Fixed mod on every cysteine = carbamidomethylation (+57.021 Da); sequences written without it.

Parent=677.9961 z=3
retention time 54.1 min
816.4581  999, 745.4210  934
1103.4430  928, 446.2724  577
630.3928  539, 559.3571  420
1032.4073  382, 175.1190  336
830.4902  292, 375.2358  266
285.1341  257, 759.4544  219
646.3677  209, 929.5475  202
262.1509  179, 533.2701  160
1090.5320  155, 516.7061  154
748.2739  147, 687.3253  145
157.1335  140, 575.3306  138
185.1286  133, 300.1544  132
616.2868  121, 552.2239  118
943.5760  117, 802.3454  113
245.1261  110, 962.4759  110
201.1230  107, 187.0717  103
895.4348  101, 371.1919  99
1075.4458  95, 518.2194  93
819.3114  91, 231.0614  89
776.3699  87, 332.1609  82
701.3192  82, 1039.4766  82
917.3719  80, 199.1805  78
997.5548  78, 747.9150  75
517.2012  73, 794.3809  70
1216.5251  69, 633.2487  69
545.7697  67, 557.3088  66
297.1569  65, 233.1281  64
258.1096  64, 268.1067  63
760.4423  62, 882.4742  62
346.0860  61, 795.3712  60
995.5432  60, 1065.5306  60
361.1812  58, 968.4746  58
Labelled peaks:
175.1190,y1+ +R
262.1509,y2+ +S
375.2358,y3+ +L
446.2724,y4+ +A
559.3571,y5+ +L
630.3928,y6+ +A
745.4210,y7+ +D
816.4581,y8+ +A
929.5475,y9+ +L
285.1341,b2+ +FH
616.2868,b5+ +PYA
687.3253,b6+ +A
802.3454,b7+ +D
917.3719,b8+ +D
1032.4073,b9+ +D
516.7061,b9++
1103.4430,b10+ +A
552.2239,b10++
1216.5251,b11+ +L
245.1261,y2-NH3+
1075.4458,a10+
157.1335,internal-AL-CO
185.1286,internal-AL
187.0717,internal-AD
201.1230,internal-LS
231.0614,internal-DD
258.1096,internal-AAD
300.1544,internal-DAL
332.1609,internal-PYA
346.0860,internal-DDD
371.1919,internal-DALA
633.2487,internal-PYAADD
Proposed peptide: FHPYAADDDALADALALSR
Reliability: 99%
Chemical formula: C90H134N24O30
Monoisotopic mass: 2030.9698 Da
Matched intensity: 72%
Bond coverage: 15 of 18
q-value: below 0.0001

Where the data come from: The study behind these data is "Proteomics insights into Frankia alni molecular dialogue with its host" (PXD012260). Biological source: Frankia alni ACN14a. Sample conditions: strain: ACN14a. Enzymatic digestion was performed using trypsin. MS/MS acquired on Q Exactive.